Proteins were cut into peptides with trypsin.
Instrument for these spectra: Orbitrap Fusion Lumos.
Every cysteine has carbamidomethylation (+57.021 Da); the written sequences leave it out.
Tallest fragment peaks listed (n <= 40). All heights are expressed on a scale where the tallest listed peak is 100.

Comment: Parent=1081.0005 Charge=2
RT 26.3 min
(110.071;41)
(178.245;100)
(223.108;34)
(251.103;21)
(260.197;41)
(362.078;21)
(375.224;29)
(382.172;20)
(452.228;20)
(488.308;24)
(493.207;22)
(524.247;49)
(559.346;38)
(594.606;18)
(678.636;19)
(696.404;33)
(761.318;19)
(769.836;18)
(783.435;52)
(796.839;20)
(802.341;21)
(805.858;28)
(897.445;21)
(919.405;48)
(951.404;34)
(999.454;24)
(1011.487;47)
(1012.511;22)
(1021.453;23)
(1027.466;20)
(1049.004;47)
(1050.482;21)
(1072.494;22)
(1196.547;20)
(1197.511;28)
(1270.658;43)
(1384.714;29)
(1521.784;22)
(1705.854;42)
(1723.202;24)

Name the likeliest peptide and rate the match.
SYNQM[+15.9949]HNSEATVSHALDIK
Est. probability: 0.99

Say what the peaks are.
{"y2 +IK": 260.197, "y3 +D": 375.224, "y4 +L": 488.308, "y5 +A": 559.346, "y6 +H": 696.404, "y7 +S": 783.435, "y12": 1270.658, "y13 +N": 1384.714, "y14 +H": 1521.784, "b2 +SY": 251.103, "b4 +NQ": 493.207, "b17^2": 951.404, "a2": 223.108, "precursor-CH4SO^2": 1049.004, "precursor-NH3^2": 1072.494, "imm(H)": 110.071}

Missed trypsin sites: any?
No, none.

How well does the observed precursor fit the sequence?
Compared with the calculated m/z (1081.0026), the error amounts to -1.9 ppm.

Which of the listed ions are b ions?
b2, b4 and b17.

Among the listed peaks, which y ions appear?
y2, y3, y4, y5, y6, y7, y12, y13 and y14.